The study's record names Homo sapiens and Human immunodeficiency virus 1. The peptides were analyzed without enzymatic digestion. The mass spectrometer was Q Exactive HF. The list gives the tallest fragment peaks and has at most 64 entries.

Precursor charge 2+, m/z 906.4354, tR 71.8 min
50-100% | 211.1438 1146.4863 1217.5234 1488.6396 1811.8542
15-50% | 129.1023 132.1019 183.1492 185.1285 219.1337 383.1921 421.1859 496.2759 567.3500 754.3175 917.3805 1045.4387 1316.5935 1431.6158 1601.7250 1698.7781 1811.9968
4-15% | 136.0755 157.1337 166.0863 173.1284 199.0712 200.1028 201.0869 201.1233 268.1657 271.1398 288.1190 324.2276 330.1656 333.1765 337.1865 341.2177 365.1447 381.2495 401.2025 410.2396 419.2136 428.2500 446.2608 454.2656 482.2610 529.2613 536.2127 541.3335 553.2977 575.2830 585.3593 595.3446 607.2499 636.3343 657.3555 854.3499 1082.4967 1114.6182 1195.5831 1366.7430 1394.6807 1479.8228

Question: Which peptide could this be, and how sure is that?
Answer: LPIGDVATQYFADRDM
Reliability: confident, 99%

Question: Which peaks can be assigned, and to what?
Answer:
y3 421.1859
y4 536.2127
y5 607.2499
y6 754.3175
y7 917.3805
y8 1045.4387
y9 1146.4863
y10 1217.5234
y11 1316.5935
y12 1431.6158
y13 1488.6396
y14 1601.7250
y15 1698.7781
b2 211.1438
b3 324.2276
b4 381.2495
b5 496.2759
b6 595.3446
a2 183.1492
a6 567.3500
precursor 1811.8542
internal-PIG 268.1657
internal-PIGD 383.1921
internal-PIGDV 482.2610
internal-PIGDVA 553.2977
Y immonium 136.0755

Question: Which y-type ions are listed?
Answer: y3, y4, y5, y6, y7, y8, y9, y10, y11, y12, y13, y14 and y15.